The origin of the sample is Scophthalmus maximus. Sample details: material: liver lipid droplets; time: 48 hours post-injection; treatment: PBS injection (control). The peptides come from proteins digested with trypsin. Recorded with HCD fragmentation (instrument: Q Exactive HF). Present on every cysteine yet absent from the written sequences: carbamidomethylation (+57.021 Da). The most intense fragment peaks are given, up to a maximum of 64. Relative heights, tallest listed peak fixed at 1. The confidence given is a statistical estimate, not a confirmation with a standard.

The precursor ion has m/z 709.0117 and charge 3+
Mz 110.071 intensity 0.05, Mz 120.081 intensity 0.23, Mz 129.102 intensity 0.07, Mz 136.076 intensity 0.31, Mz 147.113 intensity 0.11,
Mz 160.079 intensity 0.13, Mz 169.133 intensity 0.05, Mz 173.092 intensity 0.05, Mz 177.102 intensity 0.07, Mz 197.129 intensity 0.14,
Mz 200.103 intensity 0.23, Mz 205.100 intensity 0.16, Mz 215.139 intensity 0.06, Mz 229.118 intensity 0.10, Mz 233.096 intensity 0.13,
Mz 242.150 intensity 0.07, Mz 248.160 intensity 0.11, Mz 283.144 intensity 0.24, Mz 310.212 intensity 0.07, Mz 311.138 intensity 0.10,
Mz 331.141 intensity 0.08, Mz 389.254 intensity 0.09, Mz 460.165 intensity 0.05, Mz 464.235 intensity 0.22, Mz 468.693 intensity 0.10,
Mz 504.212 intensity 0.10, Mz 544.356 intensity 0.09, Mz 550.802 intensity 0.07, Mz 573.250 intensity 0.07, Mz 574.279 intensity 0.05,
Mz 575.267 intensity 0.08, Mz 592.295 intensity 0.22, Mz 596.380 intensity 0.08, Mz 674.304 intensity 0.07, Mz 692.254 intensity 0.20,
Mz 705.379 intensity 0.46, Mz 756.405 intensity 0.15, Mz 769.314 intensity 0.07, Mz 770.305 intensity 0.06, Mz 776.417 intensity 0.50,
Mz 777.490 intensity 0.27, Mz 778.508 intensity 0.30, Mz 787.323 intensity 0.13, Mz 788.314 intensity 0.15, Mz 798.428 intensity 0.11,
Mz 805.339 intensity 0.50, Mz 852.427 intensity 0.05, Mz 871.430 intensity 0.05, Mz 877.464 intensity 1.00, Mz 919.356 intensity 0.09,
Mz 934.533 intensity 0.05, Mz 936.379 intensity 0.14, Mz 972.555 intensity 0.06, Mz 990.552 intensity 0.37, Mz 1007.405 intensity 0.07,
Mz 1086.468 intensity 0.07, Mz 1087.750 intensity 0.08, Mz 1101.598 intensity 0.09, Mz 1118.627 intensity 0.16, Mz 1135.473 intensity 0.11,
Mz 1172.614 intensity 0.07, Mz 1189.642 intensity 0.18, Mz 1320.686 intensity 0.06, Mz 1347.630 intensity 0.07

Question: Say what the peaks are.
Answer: 129.102 -> y1-H2O+, 147.113 -> y1+, 173.092 -> internal TA, 197.129 -> internal LT-H2O, 200.103 -> internal AQ, 205.100 -> a2+, 215.139 -> internal LT, 233.096 -> b2+, 242.150 -> internal QL, 248.160 -> y2+, 331.141 -> internal MAQ, 460.165 -> internal TDEN, 464.235 -> y4+, 550.802 -> y10-H2O++, 574.279 -> y5-H2O+, 575.267 -> y5-NH3+, 592.295 -> y5+, 692.254 -> b6+, 705.379 -> y6+, 776.417 -> y7+, 787.323 -> b7-H2O+, 788.314 -> b7-NH3+, 805.339 -> b7+, 877.464 -> y8+, 919.356 -> b8-NH3+, 936.379 -> b8+, 990.552 -> y9+, 1007.405 -> b9+, 1135.473 -> b10+, 1172.614 -> y11-NH3+, 1189.642 -> y11+, 1320.686 -> y12+

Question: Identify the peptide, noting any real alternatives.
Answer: MTTDENIMAQLTALQSETK
Confidence: almost certain

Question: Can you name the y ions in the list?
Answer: y1, y2, y4, y5, y6, y7, y8, y9, y11 and y12.

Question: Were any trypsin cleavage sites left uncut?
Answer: Zero.

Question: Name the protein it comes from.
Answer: Putative ribosome-binding protein 1-like isoform 3 (SMAX5B_016845, A0A2U9CH68), residues 800 to 818.